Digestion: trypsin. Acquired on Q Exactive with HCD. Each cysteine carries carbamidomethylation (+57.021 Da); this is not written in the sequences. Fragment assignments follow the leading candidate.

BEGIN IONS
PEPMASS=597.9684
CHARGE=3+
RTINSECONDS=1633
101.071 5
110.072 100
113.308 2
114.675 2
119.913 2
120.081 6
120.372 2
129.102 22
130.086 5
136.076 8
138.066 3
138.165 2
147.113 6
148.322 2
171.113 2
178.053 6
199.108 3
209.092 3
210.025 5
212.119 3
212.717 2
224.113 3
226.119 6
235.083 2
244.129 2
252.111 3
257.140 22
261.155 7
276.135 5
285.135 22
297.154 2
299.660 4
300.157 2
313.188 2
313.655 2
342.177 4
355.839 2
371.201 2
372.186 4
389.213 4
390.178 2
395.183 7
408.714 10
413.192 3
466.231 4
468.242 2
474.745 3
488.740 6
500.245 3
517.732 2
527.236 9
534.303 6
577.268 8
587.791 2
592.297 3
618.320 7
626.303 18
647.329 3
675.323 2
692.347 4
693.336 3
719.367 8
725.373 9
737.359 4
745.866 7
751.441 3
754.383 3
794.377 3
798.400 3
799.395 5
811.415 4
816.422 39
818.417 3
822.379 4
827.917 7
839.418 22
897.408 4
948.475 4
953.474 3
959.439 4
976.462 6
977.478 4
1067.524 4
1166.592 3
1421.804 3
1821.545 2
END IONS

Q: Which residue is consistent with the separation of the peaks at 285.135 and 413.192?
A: Observed 128.057, residue mass 128.059, matched to glutamine (Q).

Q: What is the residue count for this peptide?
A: It contains 15 residues.

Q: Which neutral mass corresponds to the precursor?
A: Take the m/z, subtract 1.00728, multiply what remains by 3, and you get 1790.883 Da.

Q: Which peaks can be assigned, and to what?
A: 147.113 -> y1 +K; 261.155 -> y2 +N; 389.213 -> y3 +Q; 618.320 -> y5 +TQ; 719.367 -> y6 +T; 816.422 -> y7 +P; 408.714 -> y7(2+); 953.474 -> y8 +H; 1067.524 -> y9 +N; 1166.592 -> y10 +V; 754.383 -> y13(2+) +QNV; 827.917 -> y14(2+) +F; 285.135 -> b2 +HF; 413.192 -> b3 +Q; 527.236 -> b4 +N; 626.303 -> b5 +V; 313.655 -> b5(2+); 725.373 -> b6 +V; 839.418 -> b7 +N; 488.740 -> b8(2+) +H; 587.791 -> b10(2+) +PT; 129.102 -> y1-H2O; 130.086 -> y1-NH3; 244.129 -> y2-NH3; 371.201 -> y3-H2O; 372.186 -> y3-NH3; 500.245 -> y4-NH3; 799.395 -> y7-NH3; 468.242 -> y8-H2O(2+); 745.866 -> y13-NH3(2+); 395.183 -> b3-H2O; 959.439 -> b8-NH3; 693.336 -> b12-H2O(2+); 257.140 -> a2; 811.415 -> a7; 592.297 -> p-NH3(3+); 171.113 -> int. PT-CO; 199.108 -> int. PT; 224.113 -> int. NH-CO; 252.111 -> int. NH; 276.135 -> int. FQ; 300.157 -> int. PTT; 313.188 -> int. NVV; 342.177 -> int. QNV; 390.178 -> int. FQN; 101.071 -> immonium Q; 110.072 -> immonium H; 120.081 -> immonium F

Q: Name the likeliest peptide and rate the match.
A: HFQNVVNHPTTQQNK
Certainty: very high
Lower-ranked matches: none found

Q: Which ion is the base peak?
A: That's immonium H at m/z 110.072, in other words the immonium ion of histidine.

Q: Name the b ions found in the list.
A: b2, b3, b4, b5, b6, b7, b8 and b10.

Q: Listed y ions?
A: y1, y2, y3, y5, y6, y7, y8, y9, y10, y13 and y14.